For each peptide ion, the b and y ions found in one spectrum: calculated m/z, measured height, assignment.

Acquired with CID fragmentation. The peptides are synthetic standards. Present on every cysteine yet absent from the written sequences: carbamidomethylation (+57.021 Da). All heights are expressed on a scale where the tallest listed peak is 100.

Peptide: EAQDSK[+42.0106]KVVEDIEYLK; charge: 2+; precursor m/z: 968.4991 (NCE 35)
423.2602	20 y3
444.1725	10 b4
464.7404	8 b8²⁺
514.2745	3 b9²⁺
531.2045	9 b5
552.3028	15 y4
554.3002	4 y9²⁺
578.7958	4 b10²⁺
618.3477	8 y10²⁺
636.3093	14 b11²⁺
665.3868	82 y5
692.8514	15 b12²⁺
701.3101	16 b6
703.4005	2 y11²⁺
746.9165	54 y12²⁺
757.3727	16 b13²⁺
780.4138	44 y6
804.4300	21 y13²⁺
829.4050	18 b7
838.9043	11 b14²⁺
868.4593	19 y14²⁺
895.4464	15 b15²⁺
903.9778	100 y15²⁺
909.4564	63 y7
928.4734	45 b8
1008.5248	84 y8
1027.5419	33 b9
1107.5933	69 y9
1156.5845	21 b10
1235.6882	50 y10
1271.6113	46 b11
1384.6954	14 b12
1405.7937	18 y11
1492.8257	18 y12
1513.7380	28 b13
1607.8527	7 y13
1676.8014	14 b14
1735.9113	2 y14
1789.8854	13 b15

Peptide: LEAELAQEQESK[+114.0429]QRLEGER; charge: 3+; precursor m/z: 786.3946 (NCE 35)
243.1339	6 b2
314.1711	6 b3
361.1830	2 y3
380.2090	3 y6²⁺
443.2137	5 b4
444.2383	3 y7²⁺
490.2256	5 y4
556.2977	3 b5
565.3073	5 y8²⁺
603.3097	2 y5
608.8233	11 y9²⁺
627.3348	4 b6
673.3445	8 y10²⁺
737.3738	16 y11²⁺
755.3934	4 b7
759.4108	4 y6
801.8951	22 y12²⁺
865.9244	46 y13²⁺
877.9370	2 b14²⁺
884.4360	7 b8
901.4430	100 y14²⁺
934.4791	1 b15²⁺
957.9850	27 y15²⁺
999.0004	2 b16²⁺
1012.4946	1 b9
1022.5063	27 y16²⁺
1058.0249	44 y17²⁺
1092.0323	3 b18²⁺
1122.5461	8 y18²⁺
1141.5371	1 b10

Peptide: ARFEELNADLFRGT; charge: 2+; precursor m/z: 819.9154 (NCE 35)
333.1881	2 y3
375.2139	2 b3
480.2565	3 y4
504.2565	12 b4
523.7487	2 b9²⁺
593.3406	78 y5
633.2991	15 b5
653.8250	7 b11²⁺
708.3675	7 y6
731.8755	40 b12²⁺
746.3832	13 b6
760.3862	24 b13²⁺
779.4046	9 y7
784.3968	1 y13²⁺
860.4261	5 b7
893.4476	14 y8
931.4632	6 b8
1006.5316	21 y9
1046.4901	100 b9
1135.5742	15 y10
1159.5742	11 b10
1264.6168	4 y11
1306.6426	10 b11
1411.6852	10 y12

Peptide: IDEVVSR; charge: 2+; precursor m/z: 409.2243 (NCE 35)
175.1190	3 y1
229.1183	57 b2
262.1510	21 y2
295.1689	1 y5²⁺
352.6823	6 y6²⁺
358.1609	24 b3
361.2194	71 y3
457.2293	22 b4
460.2878	36 y4
556.2977	6 b5
589.3304	100 y5
704.3574	31 y6

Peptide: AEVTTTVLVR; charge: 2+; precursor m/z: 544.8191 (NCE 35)
175.1190	15 y1
201.0870	37 b2
274.1874	32 y2
300.1554	25 b3
387.2714	44 y3
395.2451	1 y7²⁺
401.2031	36 b4
444.7793	23 y8²⁺
486.3398	33 y4
502.2508	16 b5
509.3006	7 y9²⁺
587.3875	44 y5
603.2985	9 b6
688.4352	48 y6
702.3668	15 b7
789.4828	100 y7
815.4509	20 b8
888.5513	80 y8
914.5193	20 b9

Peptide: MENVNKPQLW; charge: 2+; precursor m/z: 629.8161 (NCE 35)
205.0972	26 y1
261.0904	20 b2
318.1812	28 y2
375.1333	29 b3
407.1998	2 b7²⁺
442.7531	2 y7²⁺
446.2398	38 y3
471.2291	6 b8²⁺
474.2017	47 b4
499.7745	10 y8²⁺
527.7711	51 b9²⁺
543.2925	57 y4
564.2958	9 y9²⁺
588.2446	36 b5
671.3875	27 y5
716.3396	26 b6
785.4304	100 y6
813.3923	4 b7
884.4988	16 y7
941.4509	40 b8
998.5418	39 y8
1054.5350	63 b9
1127.5844	2 y9

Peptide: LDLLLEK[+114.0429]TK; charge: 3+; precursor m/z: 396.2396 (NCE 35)
147.1128	5 y1
229.1183	35 b2
245.6528	7 y3²⁺
248.1605	20 y2
310.1741	8 y4²⁺
342.2024	23 b3
366.7162	23 y5²⁺
423.2582	19 y6²⁺
455.2864	43 b4
470.2791	15 b7²⁺
479.8002	100 y7²⁺
490.2984	43 y3
520.8030	3 b8²⁺
537.3137	73 y8²⁺
568.3705	22 b5
619.3409	31 y4
697.4131	3 b6
732.4250	16 y5
845.5091	2 y6

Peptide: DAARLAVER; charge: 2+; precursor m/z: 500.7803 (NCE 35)
175.1190	8 y1
187.0713	2 b2
304.1616	2 y2
372.2298	1 y6²⁺
403.2299	3 y3
407.7483	2 y7²⁺
414.2096	4 b4
443.2669	100 y8²⁺
474.2671	8 y4
527.2936	1 b5
587.3511	12 y5
598.3307	4 b6
697.3992	7 b7
826.4418	18 b8

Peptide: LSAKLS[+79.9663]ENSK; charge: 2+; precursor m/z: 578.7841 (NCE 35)
201.1234	10 b2
234.1448	8 y2
272.1605	5 b3
348.1878	25 y3
400.2554	24 b4
443.2075	15 y7²⁺
462.2153	3 b8²⁺
477.2303	25 y4
478.7261	100 y8²⁺
505.7314	5 b9²⁺
513.3395	41 b5
522.2421	90 y9²⁺
644.2287	32 y5
680.3379	3 b6
757.3128	19 y6
809.3804	11 b7
885.4077	11 y7
923.4234	8 b8
956.4448	12 y8
1010.4554	16 b9

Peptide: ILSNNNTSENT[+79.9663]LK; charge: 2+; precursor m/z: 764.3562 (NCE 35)
227.1754	8 b2
260.1969	9 y2
314.2074	6 b3
428.2504	4 b4
441.2109	13 y3
542.2933	12 b5
550.7346	9 y9²⁺
555.2538	16 y4
607.7561	8 y10²⁺
651.2721	100 y11²⁺
656.3362	14 b6
684.2964	21 y5
707.8141	25 y12²⁺
757.3839	5 b7
771.3284	34 y6
844.4159	3 b8
872.3761	45 y7
973.4585	4 b9
986.4190	37 y8
1087.5015	7 b10
1100.4619	26 y9
1214.5049	18 y10
1268.5155	2 b11
1301.5369	56 y11
1381.5995	8 b12

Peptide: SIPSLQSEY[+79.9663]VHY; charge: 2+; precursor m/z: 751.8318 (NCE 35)
651.7737	100 y10²⁺
661.2382	2 y4
877.3128	4 y6
1302.5402	3 y10